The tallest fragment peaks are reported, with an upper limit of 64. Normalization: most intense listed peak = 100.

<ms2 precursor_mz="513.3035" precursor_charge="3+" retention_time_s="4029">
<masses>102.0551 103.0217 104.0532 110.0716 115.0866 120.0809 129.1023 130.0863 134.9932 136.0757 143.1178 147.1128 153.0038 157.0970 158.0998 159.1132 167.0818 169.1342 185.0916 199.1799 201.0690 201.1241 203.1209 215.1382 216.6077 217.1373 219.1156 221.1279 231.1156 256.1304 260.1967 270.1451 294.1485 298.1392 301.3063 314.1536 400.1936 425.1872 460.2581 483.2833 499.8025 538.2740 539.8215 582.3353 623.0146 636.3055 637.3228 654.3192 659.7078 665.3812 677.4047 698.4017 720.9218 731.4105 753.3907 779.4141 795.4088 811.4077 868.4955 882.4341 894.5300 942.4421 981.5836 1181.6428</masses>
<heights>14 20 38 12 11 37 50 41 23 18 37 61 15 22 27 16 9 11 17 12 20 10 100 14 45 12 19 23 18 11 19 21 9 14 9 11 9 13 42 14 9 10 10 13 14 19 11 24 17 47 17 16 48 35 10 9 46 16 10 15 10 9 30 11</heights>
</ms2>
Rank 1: PSAIQQRAIIPCIK
Estimated confidence: fair
Lower-ranked matches: PSAIQQRAILPCIK (speculative)
I/L variants: identical fragment masses.
Matched peaks for the leading candidate: 129.1023 y(1)-H2O, 130.0863 y(1)-NH3, 147.1128 y(1), 157.0970 a(2), 167.0818 b(2)-H2O, 185.0916 b(2), 256.1304 b(3), 260.1967 y(2), 314.1536 int IPC, 460.2581 y(4), 483.2833 b(9)^2, 539.8215 b(10)^2, 677.4047 y(12)^2, 720.9218 y(13)^2

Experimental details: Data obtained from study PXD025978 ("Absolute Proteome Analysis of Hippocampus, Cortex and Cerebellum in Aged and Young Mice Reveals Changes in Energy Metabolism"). Taxon: Mus musculus. The sample: strain: C57BL/10J; extract: SDS lysate, MED FASP LysC and trypsin digest. The enzyme used for digestion was trypsin. The instrument was Q Exactive HF, and the fragmentation method was HCD.